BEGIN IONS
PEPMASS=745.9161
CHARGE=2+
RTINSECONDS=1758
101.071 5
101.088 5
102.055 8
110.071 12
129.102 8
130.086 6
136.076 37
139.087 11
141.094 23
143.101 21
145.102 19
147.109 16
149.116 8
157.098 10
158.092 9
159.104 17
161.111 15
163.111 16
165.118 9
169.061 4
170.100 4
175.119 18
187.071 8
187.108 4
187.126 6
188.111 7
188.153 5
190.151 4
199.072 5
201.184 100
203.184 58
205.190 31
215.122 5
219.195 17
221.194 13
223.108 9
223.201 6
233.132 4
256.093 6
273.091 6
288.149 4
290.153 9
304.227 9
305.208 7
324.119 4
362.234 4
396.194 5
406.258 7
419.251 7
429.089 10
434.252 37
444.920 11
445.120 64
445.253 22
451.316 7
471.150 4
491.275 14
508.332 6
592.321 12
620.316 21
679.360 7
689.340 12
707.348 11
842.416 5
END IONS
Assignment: (itraq8)-EGESYIGK(itraq8) - 99%
Modifications: an iTRAQ 8-plex tag on the N-terminus and an iTRAQ 8-plex tag on K8; Formula: C52[13C]14H107N15[15N]2O21; Monoisotopic mass: 1489.8238 Da; Precursor mass error: -4.1 ppm; Explained intensity: 21%; Cleavages seen: 6 of 7; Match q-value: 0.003; Source protein: Tubby-like protein (Tulp3, F1M656); Position in protein: 322-329; Order taken from the database: Y5-I6
Peak annotations: 451.316 is y1, 508.332 is y2, 434.252 is b1, 491.275 is b2, 620.316 is b3, 707.348 is b4, 689.340 is b4-H2O, 406.258 is a1, 592.321 is a3, 679.360 is a4, 102.055 is Imm-E, 136.076 is Imm-Y, 305.208 is tag ion

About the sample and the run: The sample was taken from Rattus rattus. Recorded for this sample: material: INS-1E insulinoma cells; strain: INS-1E. Cleaved with trypsin. The measurements used LTQ Orbitrap Velos as the mass spectrometer and HCD for fragmentation.